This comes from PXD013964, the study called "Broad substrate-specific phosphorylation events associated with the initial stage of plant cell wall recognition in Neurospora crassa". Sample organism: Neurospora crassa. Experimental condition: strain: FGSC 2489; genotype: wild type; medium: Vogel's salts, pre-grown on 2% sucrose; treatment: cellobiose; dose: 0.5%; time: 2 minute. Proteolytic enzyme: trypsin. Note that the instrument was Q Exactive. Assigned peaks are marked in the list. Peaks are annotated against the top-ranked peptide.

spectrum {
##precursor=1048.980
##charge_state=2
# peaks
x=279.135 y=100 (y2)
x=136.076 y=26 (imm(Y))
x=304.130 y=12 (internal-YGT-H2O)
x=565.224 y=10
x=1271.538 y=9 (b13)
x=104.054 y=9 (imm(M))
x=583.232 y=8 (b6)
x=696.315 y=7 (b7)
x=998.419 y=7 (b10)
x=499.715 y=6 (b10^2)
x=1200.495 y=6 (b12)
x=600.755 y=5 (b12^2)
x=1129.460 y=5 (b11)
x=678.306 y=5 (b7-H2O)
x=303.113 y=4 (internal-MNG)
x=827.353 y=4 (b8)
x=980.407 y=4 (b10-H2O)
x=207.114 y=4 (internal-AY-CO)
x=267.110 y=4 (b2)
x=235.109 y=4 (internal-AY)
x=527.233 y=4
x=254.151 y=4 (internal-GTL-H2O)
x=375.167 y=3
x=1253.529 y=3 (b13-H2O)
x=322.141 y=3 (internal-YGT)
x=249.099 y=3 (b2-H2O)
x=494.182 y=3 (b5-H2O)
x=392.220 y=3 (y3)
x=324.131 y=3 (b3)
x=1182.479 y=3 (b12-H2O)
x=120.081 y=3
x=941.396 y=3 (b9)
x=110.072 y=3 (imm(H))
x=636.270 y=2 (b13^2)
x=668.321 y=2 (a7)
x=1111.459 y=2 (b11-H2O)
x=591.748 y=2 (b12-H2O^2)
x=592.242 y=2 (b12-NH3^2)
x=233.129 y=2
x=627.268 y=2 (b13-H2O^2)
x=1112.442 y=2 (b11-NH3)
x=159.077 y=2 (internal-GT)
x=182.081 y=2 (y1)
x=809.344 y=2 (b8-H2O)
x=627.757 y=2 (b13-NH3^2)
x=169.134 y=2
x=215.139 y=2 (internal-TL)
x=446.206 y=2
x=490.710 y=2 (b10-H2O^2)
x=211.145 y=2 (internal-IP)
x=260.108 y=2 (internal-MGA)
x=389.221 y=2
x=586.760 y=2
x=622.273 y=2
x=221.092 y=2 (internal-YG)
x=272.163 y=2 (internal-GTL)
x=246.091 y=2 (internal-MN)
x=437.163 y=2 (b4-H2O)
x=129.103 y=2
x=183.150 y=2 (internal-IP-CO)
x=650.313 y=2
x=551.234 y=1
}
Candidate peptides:
* EHGMGAIMNGMAAYGTLIPY (99%)
PTMs: none; Theoretical neutral mass: 2095.9529 Da; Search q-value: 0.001; Protein's organism: Neurospora crassa